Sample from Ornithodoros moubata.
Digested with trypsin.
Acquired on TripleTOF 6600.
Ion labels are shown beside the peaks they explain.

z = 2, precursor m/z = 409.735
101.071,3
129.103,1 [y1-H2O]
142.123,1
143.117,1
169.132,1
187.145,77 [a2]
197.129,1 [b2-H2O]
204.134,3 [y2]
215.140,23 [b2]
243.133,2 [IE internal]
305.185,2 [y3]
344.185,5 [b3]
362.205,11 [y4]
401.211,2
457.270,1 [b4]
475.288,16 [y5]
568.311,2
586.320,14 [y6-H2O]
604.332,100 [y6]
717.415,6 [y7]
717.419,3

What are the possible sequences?
* TIELGTGK: 99%

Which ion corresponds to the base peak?
For m/z 604.332, the assignment is y6: the last 6 residues (ELGTGK), charge 1+.